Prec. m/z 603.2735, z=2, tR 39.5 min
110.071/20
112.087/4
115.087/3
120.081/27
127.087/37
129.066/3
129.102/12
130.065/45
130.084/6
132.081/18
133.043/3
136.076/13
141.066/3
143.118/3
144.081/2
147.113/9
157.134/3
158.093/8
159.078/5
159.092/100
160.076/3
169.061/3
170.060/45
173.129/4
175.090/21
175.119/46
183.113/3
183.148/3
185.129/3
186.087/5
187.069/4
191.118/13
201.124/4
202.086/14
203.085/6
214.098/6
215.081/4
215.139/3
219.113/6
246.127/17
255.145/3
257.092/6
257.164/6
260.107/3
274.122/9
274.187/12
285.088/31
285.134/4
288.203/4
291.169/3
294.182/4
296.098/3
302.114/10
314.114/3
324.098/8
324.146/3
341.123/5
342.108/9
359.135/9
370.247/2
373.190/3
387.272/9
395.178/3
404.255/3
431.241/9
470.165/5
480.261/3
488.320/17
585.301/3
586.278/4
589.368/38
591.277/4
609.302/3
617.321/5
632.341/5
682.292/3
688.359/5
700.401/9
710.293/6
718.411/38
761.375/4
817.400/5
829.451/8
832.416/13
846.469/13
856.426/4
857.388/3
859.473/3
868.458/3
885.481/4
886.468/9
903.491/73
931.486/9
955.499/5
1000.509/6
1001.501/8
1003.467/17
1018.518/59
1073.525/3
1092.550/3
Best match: AMGEEAWHFK (99%)
Elemental formula: C55H76N14O15S
Intensity explained: 23%
Cleavages seen: 8 of 9
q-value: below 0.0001
Protein's organism: Oryctolagus cuniculus
Precursor neutral mass: 1204.532 Da
Assigned peaks: 147.113 = y1+, 294.182 = y2+, 431.241 = y3+, 617.321 = y4+, 688.359 = y5+, 817.400 = y6+, 1003.467 = y8+, 203.085 = b2+, 260.107 = b3+, 129.102 = y1-H2O+, 130.084 = y1-NH3+, 175.090 = a2+, 110.071 = imm(H), 120.081 = imm(F), 159.092 = imm(W)
Apparently also in the isolation window: WDGQETTLVR [z=2] - 175.119 = y1+, 274.187 = y2+, 302.114 = b2+, 359.135 = b3+, 387.272 = y3+, 488.320 = y4+, 589.368 = y5+, 718.411 = y6+, 846.469 = y7+, 903.491 = y8+, 1018.518 = y9+

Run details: The sample is from Oryctolagus cuniculus. Sample conditions: material: brain-derived extracellular vesicles. Proteolytic enzyme: trypsin. Mass spectrometer used: Orbitrap Exploris 240.